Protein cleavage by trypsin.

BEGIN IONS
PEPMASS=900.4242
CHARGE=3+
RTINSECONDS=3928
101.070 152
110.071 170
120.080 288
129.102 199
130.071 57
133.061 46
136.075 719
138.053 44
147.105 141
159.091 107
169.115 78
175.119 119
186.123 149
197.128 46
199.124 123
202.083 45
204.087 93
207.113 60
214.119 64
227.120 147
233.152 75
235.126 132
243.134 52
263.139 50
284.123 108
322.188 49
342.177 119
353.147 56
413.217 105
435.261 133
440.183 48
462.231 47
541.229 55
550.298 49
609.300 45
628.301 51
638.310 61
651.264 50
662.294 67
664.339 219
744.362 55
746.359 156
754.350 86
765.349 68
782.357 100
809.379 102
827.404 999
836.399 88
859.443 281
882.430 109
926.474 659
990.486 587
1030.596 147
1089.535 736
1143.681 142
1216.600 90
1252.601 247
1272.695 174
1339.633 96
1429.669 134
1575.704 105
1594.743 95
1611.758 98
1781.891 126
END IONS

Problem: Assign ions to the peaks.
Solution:
101.07  immonium Q
110.07  immonium H
120.08  immonium F
136.08  immonium Y
175.12  y1
207.11  a2
263.14  int. YV
284.12  int. PEG
322.19  y2
462.23  b4
550.30  y4
609.30  b5
628.30  b11-H2O++
664.34  y5
746.36  b6
827.40  y6
859.44  b7
926.47  y7
990.49  b8
1089.54  y8
1252.60  y9
1339.63  y10
1429.67  b13-H2O

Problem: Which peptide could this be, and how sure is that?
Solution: {"FSQVFHLMPEGSSYYVYNDIFR": "99%"}

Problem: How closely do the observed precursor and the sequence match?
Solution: A theoretical m/z of 900.4248 puts the error at -0.7 ppm.

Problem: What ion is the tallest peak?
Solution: m/z 827.404 is labelled y6, which refers to the last 6 residues (YNDIFR), charge 1+.

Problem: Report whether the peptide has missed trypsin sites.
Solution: Missed sites: 0.

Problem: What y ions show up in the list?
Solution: y1, y2, y4, y5, y6, y7, y8, y9 and y10.